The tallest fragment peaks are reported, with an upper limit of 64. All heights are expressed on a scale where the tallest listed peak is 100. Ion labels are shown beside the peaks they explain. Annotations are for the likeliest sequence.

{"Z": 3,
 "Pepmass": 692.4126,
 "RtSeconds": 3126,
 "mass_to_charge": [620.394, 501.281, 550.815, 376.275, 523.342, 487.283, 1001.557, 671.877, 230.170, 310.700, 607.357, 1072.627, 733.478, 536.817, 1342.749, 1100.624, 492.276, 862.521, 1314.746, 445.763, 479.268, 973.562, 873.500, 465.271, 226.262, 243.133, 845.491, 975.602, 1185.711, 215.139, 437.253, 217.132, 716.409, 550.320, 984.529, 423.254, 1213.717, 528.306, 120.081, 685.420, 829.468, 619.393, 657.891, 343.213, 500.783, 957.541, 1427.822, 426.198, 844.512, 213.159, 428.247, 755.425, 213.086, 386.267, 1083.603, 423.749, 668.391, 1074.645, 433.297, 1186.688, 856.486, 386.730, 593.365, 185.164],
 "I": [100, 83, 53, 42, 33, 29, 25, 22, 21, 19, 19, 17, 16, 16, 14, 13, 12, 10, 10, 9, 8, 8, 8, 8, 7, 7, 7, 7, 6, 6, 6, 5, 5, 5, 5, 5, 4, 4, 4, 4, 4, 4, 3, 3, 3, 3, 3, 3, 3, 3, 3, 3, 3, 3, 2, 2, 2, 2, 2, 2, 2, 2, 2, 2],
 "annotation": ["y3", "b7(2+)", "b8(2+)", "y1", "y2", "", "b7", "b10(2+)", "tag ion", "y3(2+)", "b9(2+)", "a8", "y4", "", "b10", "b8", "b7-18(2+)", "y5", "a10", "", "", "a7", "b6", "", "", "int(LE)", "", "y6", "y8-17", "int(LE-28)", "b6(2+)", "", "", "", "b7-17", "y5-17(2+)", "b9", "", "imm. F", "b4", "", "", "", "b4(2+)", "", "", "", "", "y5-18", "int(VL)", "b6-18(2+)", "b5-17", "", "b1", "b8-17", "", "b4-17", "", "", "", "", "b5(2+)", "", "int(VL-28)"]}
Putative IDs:
1. (tmt)-RVAESTQVLELPFK(tmt), probability 99%
Elemental formula: C89[13C]8H161N21[15N]2O26
Calculated mass: 2074.2192 Da
Mass error: -1.6 ppm
Share of listed intensity explained: 81%
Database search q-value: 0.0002
From protein: Antithrombin-III (SERPINC1, P41361)
Protein positions: 295-308
Species: Bos taurus
Observed mass: 2074.216 Da
Residues whose order the peaks leave open: V2-E4

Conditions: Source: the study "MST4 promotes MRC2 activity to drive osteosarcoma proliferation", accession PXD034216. Sample from Homo sapiens. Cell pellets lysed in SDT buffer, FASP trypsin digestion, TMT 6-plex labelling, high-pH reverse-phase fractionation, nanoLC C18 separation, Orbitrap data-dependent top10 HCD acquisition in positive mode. Conditions of this sample: strain: SaOS-2; material: osteosarcoma cells; tmt mix: MST4 overexpression and empty vector control, three replicates each. Proteins were cut into peptides with trypsin. Spectra from Orbitrap Fusion, fragmentation method HCD.